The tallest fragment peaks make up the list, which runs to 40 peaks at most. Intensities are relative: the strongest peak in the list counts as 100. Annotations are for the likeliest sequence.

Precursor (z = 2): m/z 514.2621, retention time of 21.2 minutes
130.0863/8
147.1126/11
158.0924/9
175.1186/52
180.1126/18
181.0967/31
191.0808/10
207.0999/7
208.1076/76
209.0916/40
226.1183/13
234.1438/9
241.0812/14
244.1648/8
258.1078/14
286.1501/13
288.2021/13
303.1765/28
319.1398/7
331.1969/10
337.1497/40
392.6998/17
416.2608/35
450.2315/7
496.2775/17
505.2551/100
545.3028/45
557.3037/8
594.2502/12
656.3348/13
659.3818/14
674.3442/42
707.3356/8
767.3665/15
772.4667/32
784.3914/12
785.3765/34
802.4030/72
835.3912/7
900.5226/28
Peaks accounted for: y1 = 175.1186 | y2 = 303.1765 | y3 = 416.2608 | y4 = 545.3028 | y5 = 674.3442 | y6 = 802.4030 | y7^2+ = 450.2315 | b2 = 226.1183 | y1-NH3 = 158.0924 | y2-NH3 = 286.1501 | y5-H2O = 656.3348 | y6-H2O = 784.3914 | y6-NH3 = 785.3765 | y6-H2O^2+ = 392.6998 | b2-H2O = 208.1076 | b2-NH3 = 209.0916 | b3-NH3 = 337.1497 | b5-H2O = 594.2502 | b6-H2O = 707.3356 | b7-H2O = 835.3912 | precursor-H2O^2+ = 505.2551 | QE internal = 258.1078
Likeliest peptide: QPQEELQR
Match confidence: 0.99
Competing matches: none in contention
Chemical formula: C42H70N14O16
Theoretical neutral mass: 1026.5094 Da
Backbone bonds with an ion: 7 of 7
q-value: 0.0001
From protein: Peroxisome proliferator-activated receptor gamma coactivator-related protein 1 (Pprc1, Q6NZN1)
Organism: Mus musculus
Neutral mass: 1026.510 Da

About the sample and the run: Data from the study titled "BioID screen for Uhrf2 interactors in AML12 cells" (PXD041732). The sample comes from Mus musculus. Sample details: strain: AML12; material: hepatocyte cell line cells; genotype: doxycycline-inducible Uhrf2-BioID; treatment: doxycycline + MG-132; dose: doxycycline 10 ug/ml, MG-132 5 uM; medium: DMEM, 10% FBS, 1% penicillin/streptomycin, 50 uM biotin; extract: streptavidin pull-down of biotinylated proteins. The sample was digested using trypsin. Acquired on Q Exactive HF.